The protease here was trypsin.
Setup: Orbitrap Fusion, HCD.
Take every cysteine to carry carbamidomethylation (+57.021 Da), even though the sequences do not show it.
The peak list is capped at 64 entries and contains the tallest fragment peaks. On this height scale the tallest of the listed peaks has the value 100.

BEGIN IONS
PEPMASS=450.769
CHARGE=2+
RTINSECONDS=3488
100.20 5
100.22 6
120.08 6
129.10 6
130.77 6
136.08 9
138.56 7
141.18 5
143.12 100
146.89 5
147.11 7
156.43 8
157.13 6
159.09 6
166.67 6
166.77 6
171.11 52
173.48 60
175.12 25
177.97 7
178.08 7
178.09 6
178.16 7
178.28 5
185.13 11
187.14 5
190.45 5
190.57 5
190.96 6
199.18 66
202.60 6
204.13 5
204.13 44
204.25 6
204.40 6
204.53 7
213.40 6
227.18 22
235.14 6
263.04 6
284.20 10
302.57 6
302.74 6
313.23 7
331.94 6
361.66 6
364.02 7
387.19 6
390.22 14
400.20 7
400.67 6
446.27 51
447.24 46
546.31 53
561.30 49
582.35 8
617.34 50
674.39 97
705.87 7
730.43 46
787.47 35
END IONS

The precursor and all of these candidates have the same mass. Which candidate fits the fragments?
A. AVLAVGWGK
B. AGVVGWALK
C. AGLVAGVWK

A, AVLAVGWGK. How many b and y ions does each candidate match? 9 for A, 1 for B and 1 for C.

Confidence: very high
Fragment matches: 147.11 = y1; 204.13 = y2; 390.22 = y3; 447.24 = y4; 546.31 = y5; 617.34 = y6; 730.43 = y7; 171.11 = b2; 284.20 = b3; 129.10 = y1-H2O; 143.12 = a2; 400.20 = internal VGWG; 159.09 = W immonium
Probable second peptide in the scan: ILLDSAIR [z=2] - 175.12 = y1; 227.18 = b2; 446.27 = y4; 561.30 = y5; 674.39 = y6; 787.47 = y7